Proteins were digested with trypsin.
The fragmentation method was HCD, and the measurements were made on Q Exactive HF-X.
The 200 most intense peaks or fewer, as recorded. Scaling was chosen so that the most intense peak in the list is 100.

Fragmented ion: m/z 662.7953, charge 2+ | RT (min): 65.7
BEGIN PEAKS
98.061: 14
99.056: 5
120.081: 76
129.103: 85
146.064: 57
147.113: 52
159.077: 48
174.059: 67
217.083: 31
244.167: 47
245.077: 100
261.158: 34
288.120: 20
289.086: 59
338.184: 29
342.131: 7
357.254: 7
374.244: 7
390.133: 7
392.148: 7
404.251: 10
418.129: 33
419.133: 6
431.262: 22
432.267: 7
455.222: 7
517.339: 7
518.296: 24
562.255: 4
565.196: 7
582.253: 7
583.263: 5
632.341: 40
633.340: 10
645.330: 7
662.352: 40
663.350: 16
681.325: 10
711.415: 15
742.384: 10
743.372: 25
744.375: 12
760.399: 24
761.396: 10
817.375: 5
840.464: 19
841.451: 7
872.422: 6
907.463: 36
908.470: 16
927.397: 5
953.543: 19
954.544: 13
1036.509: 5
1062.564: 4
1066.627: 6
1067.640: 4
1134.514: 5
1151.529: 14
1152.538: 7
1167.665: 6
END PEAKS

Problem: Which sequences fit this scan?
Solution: [Acetyl]-MDEFQNSGLNK
Confidence in the match: 99%

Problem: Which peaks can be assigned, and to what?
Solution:
  120.081 Imm-F
  129.103 y(1)-H2O
  146.064 a(1)
  147.113 y(1)
  174.059 b(1)
  217.083 int DE-CO
  245.077 int DE
  261.158 y(2)
  289.086 b(2)
  374.244 y(3)
  390.133 a(3)
  392.148 int DEF
  418.129 b(3)
  419.133 b(3) isotope
  431.262 y(4)
  432.267 y(4) isotope
  518.296 y(5)
  565.196 b(4)
  632.341 y(6)
  633.340 y(6) isotope
  742.384 y(7)-H2O
  743.372 y(7)-NH3
  744.375 y(7)-NH3 isotope
  760.399 y(7)
  761.396 y(7) isotope
  907.463 y(8)
  908.470 y(8) isotope
  1036.509 y(9)
  1134.514 y(10)-NH3
  1151.529 y(10)
  1152.538 y(10) isotope